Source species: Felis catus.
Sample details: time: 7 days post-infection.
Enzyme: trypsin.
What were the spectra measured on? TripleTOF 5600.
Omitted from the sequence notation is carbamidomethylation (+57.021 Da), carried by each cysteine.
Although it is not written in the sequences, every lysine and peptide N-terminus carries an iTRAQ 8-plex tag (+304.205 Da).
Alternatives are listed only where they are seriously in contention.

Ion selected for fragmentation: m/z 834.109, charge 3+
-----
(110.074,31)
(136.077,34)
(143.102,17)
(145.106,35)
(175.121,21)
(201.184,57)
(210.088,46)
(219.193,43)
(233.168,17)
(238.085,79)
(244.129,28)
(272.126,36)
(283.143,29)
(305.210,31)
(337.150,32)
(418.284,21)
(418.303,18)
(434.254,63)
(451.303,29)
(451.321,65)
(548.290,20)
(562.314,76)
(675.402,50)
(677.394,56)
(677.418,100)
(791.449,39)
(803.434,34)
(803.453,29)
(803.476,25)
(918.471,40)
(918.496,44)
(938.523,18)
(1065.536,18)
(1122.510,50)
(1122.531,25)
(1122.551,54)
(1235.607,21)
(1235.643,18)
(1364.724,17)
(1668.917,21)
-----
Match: EQLQDM(+15.99)GLVDLFNPEK [99%]
Modified residues: oxidation on M6
Backbone bonds with an ion: 12 of 15
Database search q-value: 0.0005
Peak annotations:
ion	m/z
y3	677.42
b2	562.31
y1	451.32
b1	434.25
b3	675.40
b5	918.50
y4	791.45
tag ion	305.21
b4	803.45
b7	1122.53
b8	1235.61
y5	938.52
b6	1065.54